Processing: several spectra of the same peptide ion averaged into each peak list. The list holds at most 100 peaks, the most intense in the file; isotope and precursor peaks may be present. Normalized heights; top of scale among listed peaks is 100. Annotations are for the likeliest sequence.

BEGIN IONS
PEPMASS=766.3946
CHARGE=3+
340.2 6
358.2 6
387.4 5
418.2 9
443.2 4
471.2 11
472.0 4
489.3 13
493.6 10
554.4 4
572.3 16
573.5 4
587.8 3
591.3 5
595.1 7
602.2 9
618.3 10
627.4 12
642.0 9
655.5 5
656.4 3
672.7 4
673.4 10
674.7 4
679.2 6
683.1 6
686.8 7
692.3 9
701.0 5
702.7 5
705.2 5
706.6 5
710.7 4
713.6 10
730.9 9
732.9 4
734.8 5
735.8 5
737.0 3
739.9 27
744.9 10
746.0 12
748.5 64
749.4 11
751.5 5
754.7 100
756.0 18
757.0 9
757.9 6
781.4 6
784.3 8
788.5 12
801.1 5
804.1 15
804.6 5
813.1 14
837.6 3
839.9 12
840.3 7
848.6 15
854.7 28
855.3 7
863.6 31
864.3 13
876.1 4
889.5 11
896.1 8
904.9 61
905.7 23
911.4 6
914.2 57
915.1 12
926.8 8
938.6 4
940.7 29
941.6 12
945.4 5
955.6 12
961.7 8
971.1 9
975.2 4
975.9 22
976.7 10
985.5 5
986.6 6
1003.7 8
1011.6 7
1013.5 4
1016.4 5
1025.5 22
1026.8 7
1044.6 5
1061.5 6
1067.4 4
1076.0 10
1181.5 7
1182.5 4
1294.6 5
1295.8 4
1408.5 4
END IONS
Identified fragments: y4 at 418.2, y5 +A at 489.3, y6 +L at 602.2, y8 +DA at 788.5, y9 +T at 889.5, y10 +N at 1003.7, y12^2+ +HI at 627.4, y13^2+ +E at 692.3, y14^2+ +I at 748.5, y16^2+ +TE at 863.6, y17^2+ +T at 914.2, b3 +C(+39.99)TL at 358.2, b4 +L at 471.2, b5 +T at 572.3, b9 at 1044.6, b10 +H at 1181.5, b10^2+ at 591.3, b11 +I at 1294.6, b15^2+ at 848.6, b16^2+ +L at 904.9, b17^2+ +A at 940.7, b18^2+ +A at 975.9, b19^2+ +V at 1025.5, b20^2+ +T at 1076.0, y16-H2O^2+ at 854.7, b3-H2O at 340.2, b7-H2O at 784.3, y7 or b6 at 673.4, b14-H2O^2+ or y15-H2O^2+ at 804.1, y15^2+ or b14^2+ at 813.1, b10 13C at 1182.5
ID: C(+39.99)TLLTTEIEHINTDALAAVTK (confident, 99%)
Explained intensity: 48%; Backbone bonds with an ion: 16 of 20; From protein: Phosphoribosylaminoimidazole carboxylase (ade6, P15567); Species: Schizosaccharomyces pombe; Stretches of unproven order: C1-L3, T6-E7, D14-A15

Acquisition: Taxonomy: Schizosaccharomyces pombe. The fragments were produced by CID. The fragment scans are low resolution (about ±0.5 m/z).